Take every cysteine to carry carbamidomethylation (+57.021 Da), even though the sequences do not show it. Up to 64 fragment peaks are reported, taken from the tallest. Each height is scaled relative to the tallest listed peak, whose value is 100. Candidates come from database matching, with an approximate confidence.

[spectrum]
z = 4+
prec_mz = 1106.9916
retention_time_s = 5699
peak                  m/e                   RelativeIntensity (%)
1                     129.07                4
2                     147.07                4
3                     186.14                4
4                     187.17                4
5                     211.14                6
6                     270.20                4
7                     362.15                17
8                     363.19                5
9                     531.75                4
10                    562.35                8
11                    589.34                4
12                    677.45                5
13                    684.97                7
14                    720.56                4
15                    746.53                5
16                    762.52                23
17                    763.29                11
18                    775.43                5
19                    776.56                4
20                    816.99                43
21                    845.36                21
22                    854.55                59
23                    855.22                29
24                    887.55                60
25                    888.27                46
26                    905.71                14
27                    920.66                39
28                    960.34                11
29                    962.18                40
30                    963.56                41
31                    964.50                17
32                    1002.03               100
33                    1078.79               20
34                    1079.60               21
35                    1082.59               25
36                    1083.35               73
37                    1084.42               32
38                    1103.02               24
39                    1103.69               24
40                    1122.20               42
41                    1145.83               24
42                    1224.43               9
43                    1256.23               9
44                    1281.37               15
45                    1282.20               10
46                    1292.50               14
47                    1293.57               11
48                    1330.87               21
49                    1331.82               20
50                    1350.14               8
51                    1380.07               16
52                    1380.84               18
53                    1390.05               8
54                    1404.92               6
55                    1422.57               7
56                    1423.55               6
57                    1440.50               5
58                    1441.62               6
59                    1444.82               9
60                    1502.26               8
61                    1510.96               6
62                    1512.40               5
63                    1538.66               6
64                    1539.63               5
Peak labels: 147.07: y1 +K; 362.15: y3 +SQ; 562.35: y5 +SL; 677.45: y6 +D; 531.75: y9(2+) +AFS[Phospho]; 1292.50: y11 +DD; 1538.66: y13 +DM; 1103.69: y29(3+); 775.43: b6; 684.97: b11(2+); 905.71: b16(2+); 962.18: b17(2+) +I; 1078.79: b19(2+) +PH; 762.52: b20(3+) +Q; 1224.43: b21(2+) +Y; 816.99: b21(3+); 1281.37: b22(2+) +I; 854.55: b22(3+); 1330.87: b23(2+) +V; 887.55: b23(3+); 920.66: b24(3+) +V; 963.56: b25(3+) +Q; 1122.20: b29(3+); 1145.83: b30(3+) +A; 129.07: y1-H2O; 746.53: y7-H3PO4; 1440.50: y13-H3PO4; 270.20: b3-H2O; 1256.23: b33-H3PO4(3+); 1380.07: b24(2+) or y35(3+); 1082.59: precursor-H3PO4(4+); 363.19: y3 iso1; 1293.57: y11 iso1; 1539.63: y13 iso1
Hits:
1. ASEDWWEGRHNGVDGLIPHQYIVVQDMDDAFS[Phospho]DSLSQK (prob. 85%)
2. ASEDWWEGRHNGVDGLIPHQYIVVQDMDDAFSDS[Phospho]LSQK (prob. 10%)
Molecular formula: C190H279N52O67PS | Precursor mass error: -2.5 ppm | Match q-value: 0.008 | Protein's organism: Mus musculus | Order not fixed by the main ion series: A1-W6, E7-R9, H10-N11, G12-L16, P18-H19, D26-M27, F31-S32, S34-L35, S36-Q37

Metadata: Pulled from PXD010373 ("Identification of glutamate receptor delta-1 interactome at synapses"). Organism(s): Mus musculus. Recorded for this sample: strain: Swiss; material: brain synaptic membrane fraction; time: postnatal day 15; extract: immunoprecipitation, on-bead tryptic digest. The digest was prepared with trypsin. Note that the data were acquired on Orbitrap Fusion Lumos with HCD fragmentation. Fragments were measured at unit resolution, so match them within 0.5 m/z.